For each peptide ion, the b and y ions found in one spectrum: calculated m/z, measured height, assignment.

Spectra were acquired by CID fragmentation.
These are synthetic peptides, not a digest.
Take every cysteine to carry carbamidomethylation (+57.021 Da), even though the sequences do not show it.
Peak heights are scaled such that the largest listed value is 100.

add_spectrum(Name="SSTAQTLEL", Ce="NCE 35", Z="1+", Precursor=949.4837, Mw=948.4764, msms={276.119: (1, "b3"), 347.156: (1, "b4"), 374.229: (1, "y3"), 475.215: (13, "b5"), 475.276: (13, "y4"), 576.262: (12, "b6"), 603.335: (9, "y5"), 674.372: (5, "y6"), 689.346: (68, "b7"), 775.420: (5, "y7"), 818.389: (100, "b8"), 862.452: (1, "y8")})

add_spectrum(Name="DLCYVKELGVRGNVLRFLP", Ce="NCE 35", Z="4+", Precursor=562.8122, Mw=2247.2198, msms={229.118: (10, "b2"), 229.155: (10, "y2"), 266.666: (1, "y4(2+)"), 323.208: (1, "y5(2+)"), 376.223: (1, "y3"), 389.149: (8, "b3"), 390.191: (4, "b6(2+)"), 390.908: (2, "y10(3+)"), 409.916: (1, "y11(3+)"), 445.236: (2, "b11(3+)"), 447.610: (6, "y12(3+)"), 454.713: (14, "b7(2+)"), 458.274: (1, "y8(2+)"), 502.257: (6, "b13(3+)"), 511.255: (15, "b8(2+)"), 532.324: (9, "y4"), 533.323: (17, "y14(3+)"), 535.280: (9, "b14(3+)"), 536.325: (8, "y9(2+)"), 539.766: (7, "b9(2+)"), 552.212: (4, "b4"), 572.975: (1, "b15(3+)"), 585.859: (13, "y10(2+)"), 589.300: (2, "b10(2+)"), 614.370: (100, "y11(2+)"), 620.700: (28, "y16(3+)"), 625.009: (3, "b16(3+)"), 645.408: (5, "y5"), 651.281: (8, "b5"), 667.350: (2, "b11(2+)"), 670.912: (20, "y12(2+)"), 735.433: (19, "y13(2+)"), 744.477: (2, "y6"), 752.882: (7, "b13(2+)"), 779.376: (3, "b6"), 799.480: (2, "y14(2+)"), 802.417: (9, "b14(2+)"), 849.015: (1, "y15(2+)"), 858.520: (1, "y7"), 908.418: (24, "b7"), 915.541: (1, "y8"), 930.546: (1, "y16(2+)"), 937.009: (1, "b16(2+)"), 1010.543: (27, "b17(2+)"), 1010.562: (27, "y17(2+)"), 1021.502: (1, "b8"), 1071.642: (1, "y9"), 1078.524: (1, "b9"), 1170.711: (1, "y10")})

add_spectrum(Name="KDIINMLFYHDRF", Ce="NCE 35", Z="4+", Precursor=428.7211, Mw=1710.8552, msms={166.086: (1, "y1"), 179.110: (1, "b3(2+)"), 192.096: (1, "y4(3+)"), 219.111: (1, "y3(2+)"), 235.652: (8, "b4(2+)"), 244.129: (2, "b2"), 246.450: (1, "y5(3+)"), 287.640: (4, "y4(2+)"), 292.674: (8, "b5(2+)"), 295.473: (3, "y6(3+)"), 322.187: (1, "y2"), 333.168: (8, "y7(3+)"), 357.213: (24, "b3"), 358.194: (12, "b6(2+)"), 369.172: (11, "y5(2+)"), 376.848: (14, "y8(3+)"), 414.862: (64, "y9(3+)"), 437.214: (1, "y3"), 442.706: (100, "y6(2+)"), 452.557: (3, "y10(3+)"), 464.232: (1, "b11(3+)"), 470.297: (22, "b4"), 488.270: (1, "b8(2+)"), 499.248: (85, "y7(2+)"), 516.266: (1, "b12(3+)"), 528.594: (1, "y12(3+)"), 564.768: (78, "y8(2+)"), 574.273: (2, "y4"), 584.340: (28, "b5"), 621.790: (78, "y9(2+)"), 638.331: (1, "b10(2+)"), 678.332: (1, "y10(2+)"), 715.381: (12, "b6"), 737.337: (1, "y5"), 828.465: (1, "b7"), 884.405: (1, "y6"), 997.489: (1, "y7")})

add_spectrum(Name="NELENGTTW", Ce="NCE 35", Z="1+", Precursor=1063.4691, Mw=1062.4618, msms={306.145: (4, "y2"), 357.177: (16, "b3"), 407.193: (1, "y3"), 464.214: (4, "y4"), 486.219: (15, "b4"), 578.257: (52, "y5"), 600.262: (29, "b5"), 657.284: (23, "b6"), 707.299: (41, "y6"), 758.332: (66, "b7"), 820.384: (57, "y7"), 859.379: (100, "b8"), 949.426: (13, "y8")})

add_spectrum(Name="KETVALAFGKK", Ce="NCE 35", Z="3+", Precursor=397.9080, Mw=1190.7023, msms={147.113: (5, "y1"), 180.100: (1, "b3(2+)"), 229.634: (1, "b4(2+)"), 240.152: (37, "y4(2+)"), 258.145: (3, "b2"), 265.153: (1, "b5(2+)"), 275.671: (48, "y5(2+)"), 321.695: (5, "b6(2+)"), 332.213: (70, "y6(2+)"), 332.229: (70, "y3"), 357.213: (8, "b7(2+)"), 359.193: (1, "b3"), 367.732: (8, "y7(2+)"), 417.266: (2, "y8(2+)"), 458.261: (9, "b4"), 459.258: (3, "b9(2+)"), 467.790: (21, "y9(2+)"), 479.298: (100, "y4"), 523.306: (26, "b10(2+)"), 529.298: (50, "b5"), 532.311: (53, "y10(2+)"), 550.335: (73, "y5"), 642.382: (37, "b6"), 663.419: (9, "y6"), 713.419: (16, "b7"), 734.456: (3, "y7"), 833.524: (1, "y8"), 860.488: (1, "b8"), 917.509: (1, "b9")})

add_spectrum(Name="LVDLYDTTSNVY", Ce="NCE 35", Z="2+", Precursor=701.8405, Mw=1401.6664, msms={213.160: (2, "b2"), 281.150: (6, "y2"), 328.187: (7, "b3"), 395.193: (3, "y3"), 441.271: (11, "b4"), 482.225: (13, "y4"), 583.272: (32, "y5"), 604.334: (55, "b5"), 684.320: (100, "y6"), 719.361: (24, "b6"), 799.347: (45, "y7"), 820.409: (30, "b7"), 921.456: (18, "b8"), 962.410: (19, "y8"), 1008.488: (6, "b9"), 1075.494: (5, "y9"), 1122.531: (30, "b10"), 1190.521: (2, "y10"), 1221.600: (86, "b11")})

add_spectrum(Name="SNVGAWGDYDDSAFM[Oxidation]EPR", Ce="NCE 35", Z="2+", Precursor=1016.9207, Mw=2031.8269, msms={301.151: (1, "b3"), 358.172: (1, "b4"), 401.214: (8, "y3"), 429.209: (8, "b5"), 542.224: (1, "y9(2+)"), 548.250: (12, "y4"), 615.289: (15, "b6"), 623.756: (1, "y10(2+)"), 672.310: (3, "b7"), 681.269: (1, "y11(2+)"), 695.318: (31, "y5"), 709.780: (1, "y12(2+)"), 766.355: (15, "y6"), 787.337: (9, "b8"), 802.820: (19, "y13(2+)"), 853.387: (21, "y7"), 916.383: (51, "y16(2+)"), 950.400: (9, "b9"), 968.414: (24, "y8"), 973.405: (3, "y17(2+)"), 1065.427: (9, "b10"), 1083.441: (29, "y9"), 1180.454: (12, "b11"), 1246.505: (30, "y10"), 1267.486: (5, "b12"), 1338.523: (9, "b13"), 1361.531: (20, "y11"), 1418.553: (100, "y12"), 1485.592: (6, "b14"), 1604.632: (44, "y13"), 1632.627: (7, "b15"), 1675.669: (5, "y14"), 1732.691: (10, "y15"), 1761.670: (11, "b16"), 1831.759: (1, "y16"), 1858.722: (1, "b17")})

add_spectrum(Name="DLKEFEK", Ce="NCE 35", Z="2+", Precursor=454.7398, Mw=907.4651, msms={147.113: (5, "y1"), 229.118: (3, "b2"), 276.155: (1, "y2"), 317.166: (1, "b5(2+)"), 340.684: (13, "y5(2+)"), 357.213: (1, "b3"), 381.687: (1, "b6(2+)"), 397.226: (100, "y6(2+)"), 423.224: (10, "y3"), 486.256: (4, "b4"), 552.266: (20, "y4"), 633.324: (2, "b5"), 680.361: (28, "y5"), 762.367: (10, "b6"), 793.445: (1, "y6")})

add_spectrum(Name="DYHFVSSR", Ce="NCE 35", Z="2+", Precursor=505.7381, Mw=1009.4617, msms={175.119: (3, "y1"), 262.151: (2, "y2"), 279.098: (1, "b2"), 282.116: (1, "b4(2+)"), 298.164: (1, "y5(2+)"), 349.183: (15, "y3"), 366.693: (100, "y6(2+)"), 375.166: (1, "b6(2+)"), 416.156: (29, "b3"), 418.682: (1, "b7(2+)"), 448.225: (85, "y7(2+)"), 448.251: (85, "y4"), 563.225: (13, "b4"), 595.320: (68, "y5"), 662.293: (8, "b5"), 732.379: (14, "y6"), 749.325: (2, "b6"), 836.357: (2, "b7"), 895.442: (1, "y7")})

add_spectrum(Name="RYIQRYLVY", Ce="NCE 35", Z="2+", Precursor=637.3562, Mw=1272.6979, msms={182.081: (3, "y1"), 281.150: (17, "y2"), 281.161: (17, "b4(2+)"), 320.172: (7, "b2"), 357.203: (1, "y5(2+)"), 359.211: (57, "b5(2+)"), 394.234: (1, "y3"), 433.256: (22, "b3"), 440.743: (33, "b6(2+)"), 497.285: (88, "b7(2+)"), 546.819: (100, "b8(2+)"), 559.306: (1, "y8(2+)"), 561.314: (23, "b4"), 713.398: (10, "y5"), 717.415: (8, "b5"), 841.457: (13, "y6"), 880.479: (2, "b6"), 954.541: (38, "y7"), 993.563: (6, "b7"), 1092.631: (1, "b8"), 1117.604: (60, "y8")})